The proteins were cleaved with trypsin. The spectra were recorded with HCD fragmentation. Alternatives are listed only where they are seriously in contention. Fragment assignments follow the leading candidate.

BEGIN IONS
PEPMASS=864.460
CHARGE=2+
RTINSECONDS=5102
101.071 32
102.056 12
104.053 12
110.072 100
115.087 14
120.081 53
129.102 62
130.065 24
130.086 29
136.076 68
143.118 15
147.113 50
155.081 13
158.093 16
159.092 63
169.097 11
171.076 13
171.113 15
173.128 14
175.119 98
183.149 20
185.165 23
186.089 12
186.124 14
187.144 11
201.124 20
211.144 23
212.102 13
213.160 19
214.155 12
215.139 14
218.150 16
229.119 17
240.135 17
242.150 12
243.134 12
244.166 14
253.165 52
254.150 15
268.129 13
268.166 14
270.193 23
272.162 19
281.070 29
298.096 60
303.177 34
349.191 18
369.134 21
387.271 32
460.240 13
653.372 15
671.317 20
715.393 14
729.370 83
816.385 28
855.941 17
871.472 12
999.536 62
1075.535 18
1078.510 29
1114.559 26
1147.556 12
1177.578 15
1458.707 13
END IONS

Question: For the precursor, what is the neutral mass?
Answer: Neutral mass: 1726.905 Da; formula: (m/z − 1.00728) × 2.

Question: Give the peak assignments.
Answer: 175.119 -> y_1, 387.271 -> y_3, 653.372 -> y_5, 871.472 -> y_7, 999.536 -> y_8, 1114.559 -> y_9, 1458.707 -> y_12, 270.193 -> b_2, 729.370 -> b_6, 1075.535 -> b_9, 671.317 -> b_11^2, 158.093 -> y_1-NH3, 253.165 -> b_2-NH3, 855.941 -> prec-NH3^2, 101.071 -> Q immonium, 102.056 -> E immonium, 104.053 -> M immonium, 110.072 -> H immonium, 120.081 -> F immonium

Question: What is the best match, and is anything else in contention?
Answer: IRMNVDQAFHELVR [fairly high, 90%]